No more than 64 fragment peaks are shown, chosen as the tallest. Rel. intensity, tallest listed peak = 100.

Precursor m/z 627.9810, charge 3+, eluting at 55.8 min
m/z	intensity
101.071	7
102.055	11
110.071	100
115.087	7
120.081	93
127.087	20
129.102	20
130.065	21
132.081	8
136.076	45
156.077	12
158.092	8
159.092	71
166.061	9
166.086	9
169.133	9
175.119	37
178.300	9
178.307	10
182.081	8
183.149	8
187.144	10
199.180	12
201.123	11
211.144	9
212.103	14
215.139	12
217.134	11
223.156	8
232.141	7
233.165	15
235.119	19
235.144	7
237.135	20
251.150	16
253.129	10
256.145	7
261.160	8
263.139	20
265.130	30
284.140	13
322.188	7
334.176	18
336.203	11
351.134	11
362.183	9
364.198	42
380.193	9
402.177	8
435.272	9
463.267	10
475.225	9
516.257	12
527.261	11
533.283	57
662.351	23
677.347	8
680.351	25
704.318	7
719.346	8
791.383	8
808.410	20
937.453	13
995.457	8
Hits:
- KFDLSAPWEQFPNFR: 0.99
Modified residues: none; Theoretical neutral mass: 1880.9210 Da; Precursor mass error: +0.1 ppm; Protein match: NADH dehydrogenase [ubiquinone] iron-sulfur protein 3, mitochondrial (O3P69_004126, A0AAW0UHQ7); Location: 223-237; Organism: Scylla paramamosain; Precursor neutral mass: 1880.921 Da
Assigned peaks: imm. Q = 101.071 | imm. E = 102.055 | imm. F = 120.081 | y1-NH3 = 158.092 | imm. W = 159.092 | y1 = 175.119 | y2 = 322.188 | y4-NH3 = 516.257 | y4 = 533.283 | b6 = 662.351 | y5 = 680.351 | y6-NH3 = 791.383 | y6 = 808.410 | y7 = 937.453

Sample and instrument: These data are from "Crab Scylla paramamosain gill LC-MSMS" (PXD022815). Organism of origin: Scylla paramamosain. The digestion used trypsin. MS instrument: Orbitrap Fusion Lumos | fragmentation: HCD.